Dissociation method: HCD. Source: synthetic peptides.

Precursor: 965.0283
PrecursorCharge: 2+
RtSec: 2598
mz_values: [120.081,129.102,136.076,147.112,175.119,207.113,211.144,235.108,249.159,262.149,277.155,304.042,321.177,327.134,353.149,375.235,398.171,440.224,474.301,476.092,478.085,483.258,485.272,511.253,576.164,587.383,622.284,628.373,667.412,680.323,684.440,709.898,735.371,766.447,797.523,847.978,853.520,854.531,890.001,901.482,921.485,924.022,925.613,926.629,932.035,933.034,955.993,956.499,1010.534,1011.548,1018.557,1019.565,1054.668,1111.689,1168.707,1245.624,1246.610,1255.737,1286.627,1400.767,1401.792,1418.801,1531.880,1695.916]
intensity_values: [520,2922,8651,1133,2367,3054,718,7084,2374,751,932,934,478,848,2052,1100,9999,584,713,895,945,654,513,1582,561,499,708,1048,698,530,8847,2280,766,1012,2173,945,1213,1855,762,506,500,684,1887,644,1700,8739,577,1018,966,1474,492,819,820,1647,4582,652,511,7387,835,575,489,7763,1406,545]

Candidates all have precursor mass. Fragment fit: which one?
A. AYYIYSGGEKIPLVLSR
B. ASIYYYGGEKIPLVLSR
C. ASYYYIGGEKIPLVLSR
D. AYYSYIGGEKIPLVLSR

Option: A; peptide: AYYIYSGGEKIPLVLSR.

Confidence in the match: very high, 99%
Fragment annotation: 175.12 y1, 262.15 y2, 375.24 y3, 474.30 y4, 587.38 y5, 684.44 y6, 797.52 y7, 925.61 y8, 1054.67 y9, 1111.69 y10, 1168.71 y11, 1255.74 y12, 628.37 y12++, 1418.80 y13, 709.90 y13++, 1531.88 y14, 766.45 y14++, 847.98 y15++, 235.11 b2, 398.17 b3, 511.25 b4, 1245.62 b11, 667.41 y6-NH3, 207.11 a2, 483.26 a4, 211.14 int(IP), 249.16 int(YI-CO), 277.16 int(YI), 327.13 int(YY), 136.08 imm(Y)